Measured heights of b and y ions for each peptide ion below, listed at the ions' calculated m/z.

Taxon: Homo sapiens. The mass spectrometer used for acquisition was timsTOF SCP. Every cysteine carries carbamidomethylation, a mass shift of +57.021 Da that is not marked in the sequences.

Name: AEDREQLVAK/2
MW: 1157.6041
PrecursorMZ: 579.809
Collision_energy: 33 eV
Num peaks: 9
317.218 598 y3
430.302 299 y4
558.361 684 y5
601.258 519 b5
687.404 480 y6
729.316 519 b6
842.400 999 b7
941.469 543 b8
1012.506 488 b9

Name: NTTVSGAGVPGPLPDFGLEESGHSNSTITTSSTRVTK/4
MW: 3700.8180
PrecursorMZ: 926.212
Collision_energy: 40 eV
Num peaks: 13
317.146 935 b3
416.214 724 b4
503.246 798 b5
560.267 559 b6
631.305 467 b7
688.326 724 b8
691.410 394 y6
787.394 752 b9
879.489 999 y8
882.448 889 y17++
980.537 495 y9
1096.543 834 y21++
1458.223 760 y28++

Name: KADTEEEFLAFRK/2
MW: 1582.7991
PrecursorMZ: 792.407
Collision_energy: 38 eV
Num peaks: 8
521.319 999 y4
634.404 858 y5
674.299 739 b6
781.472 739 y6
803.342 810 b7
1039.557 79 y8
1063.494 417 b9
1269.647 189 y10

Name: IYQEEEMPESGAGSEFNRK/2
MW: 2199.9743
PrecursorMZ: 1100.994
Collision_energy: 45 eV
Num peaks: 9
417.257 777 y3
534.256 666 b4
564.325 848 y4
693.368 848 y5
792.341 585 b6
837.421 999 y7
923.382 242 b7
1052.512 666 y10
1278.607 91 y12

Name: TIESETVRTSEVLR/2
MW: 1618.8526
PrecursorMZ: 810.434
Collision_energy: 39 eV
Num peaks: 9
288.203 687 y2
387.271 760 y3
560.256 843 b5
603.346 980 y5
661.304 999 b6
704.394 477 y6
760.372 568 b7
916.473 431 b8
1233.596 559 b11

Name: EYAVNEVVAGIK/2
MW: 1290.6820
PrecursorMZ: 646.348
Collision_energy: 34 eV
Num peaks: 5
364.150 878 b3
487.324 999 y5
715.435 783 y7
829.478 580 y8
928.546 959 y9

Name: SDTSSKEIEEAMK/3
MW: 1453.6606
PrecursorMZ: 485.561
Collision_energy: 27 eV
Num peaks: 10
349.190 601 y3
424.703 824 b8++
576.284 999 y10++
589.265 831 b11++
607.276 503 y5
626.808 552 y11++
684.322 559 y12++
720.360 503 y6
849.402 636 y7
977.442 280 b9

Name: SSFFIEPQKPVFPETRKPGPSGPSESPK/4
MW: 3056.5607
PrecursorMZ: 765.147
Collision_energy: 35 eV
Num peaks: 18
322.140 549 b3
331.198 318 y3
469.208 878 b4
547.272 681 y5
582.292 162 b5
644.325 110 y6
701.346 237 y7
704.369 659 b12++
711.335 421 b6
712.878 554 y14++
752.895 641 b13++
788.378 404 y8
825.926 785 y16++
885.431 693 y9
899.460 121 y17++
948.994 433 y18++
997.521 491 y19++
1174.124 999 y22++

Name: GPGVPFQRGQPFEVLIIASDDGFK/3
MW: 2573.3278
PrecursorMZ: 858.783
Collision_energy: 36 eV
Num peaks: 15
311.171 553 b4
351.203 616 y3
466.230 776 y4
512.770 999 b10++
539.793 660 y10++
739.326 767 y7
748.886 830 b14++
775.909 901 y14++
852.410 464 y8
861.970 518 b16++
918.512 410 b17++
946.499 598 y17++
965.494 428 y9
1078.578 375 y10
1132.589 847 y20++

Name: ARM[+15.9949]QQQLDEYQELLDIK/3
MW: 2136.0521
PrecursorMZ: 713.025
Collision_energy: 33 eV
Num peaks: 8
380.182 903 b6++
488.308 878 y4
511.282 721 y8++
558.759 999 b9++
631.298 504 b5
730.435 243 y6
759.357 660 b6
1116.510 643 b9